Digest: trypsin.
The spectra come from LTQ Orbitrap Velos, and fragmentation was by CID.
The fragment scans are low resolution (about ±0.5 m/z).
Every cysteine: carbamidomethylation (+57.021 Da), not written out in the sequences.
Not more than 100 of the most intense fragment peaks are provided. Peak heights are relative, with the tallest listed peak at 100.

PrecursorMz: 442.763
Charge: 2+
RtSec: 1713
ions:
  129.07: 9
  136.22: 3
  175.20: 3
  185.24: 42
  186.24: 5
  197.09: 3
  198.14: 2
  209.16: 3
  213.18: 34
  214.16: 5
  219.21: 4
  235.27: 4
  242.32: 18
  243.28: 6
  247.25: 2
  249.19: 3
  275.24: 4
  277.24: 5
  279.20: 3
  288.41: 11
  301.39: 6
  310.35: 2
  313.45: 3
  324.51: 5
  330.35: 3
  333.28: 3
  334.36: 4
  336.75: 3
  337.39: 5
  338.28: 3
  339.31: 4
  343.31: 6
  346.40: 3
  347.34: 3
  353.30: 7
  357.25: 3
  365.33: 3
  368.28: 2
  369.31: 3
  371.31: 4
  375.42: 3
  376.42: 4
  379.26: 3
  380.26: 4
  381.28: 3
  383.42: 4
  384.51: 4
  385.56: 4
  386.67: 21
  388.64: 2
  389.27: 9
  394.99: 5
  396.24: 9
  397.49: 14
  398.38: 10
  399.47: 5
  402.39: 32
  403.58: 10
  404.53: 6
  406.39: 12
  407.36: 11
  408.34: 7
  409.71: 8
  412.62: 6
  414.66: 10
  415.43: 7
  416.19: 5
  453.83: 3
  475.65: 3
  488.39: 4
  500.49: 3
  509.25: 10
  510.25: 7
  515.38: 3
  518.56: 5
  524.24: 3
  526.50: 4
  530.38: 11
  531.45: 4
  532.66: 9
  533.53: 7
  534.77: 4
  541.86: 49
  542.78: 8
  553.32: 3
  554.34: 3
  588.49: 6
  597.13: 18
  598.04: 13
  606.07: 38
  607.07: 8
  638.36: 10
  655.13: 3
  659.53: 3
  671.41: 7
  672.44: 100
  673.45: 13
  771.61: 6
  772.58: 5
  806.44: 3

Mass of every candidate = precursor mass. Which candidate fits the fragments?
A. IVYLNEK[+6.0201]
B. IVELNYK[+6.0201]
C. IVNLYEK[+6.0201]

The answer is IVYLNEK[+6.0201], option A.

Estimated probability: 0.90
Annotation:
672.44 → y5
185.24 → a2
213.18 → b2
673.45 → y5 iso1
509.25 → y4
396.24 → y3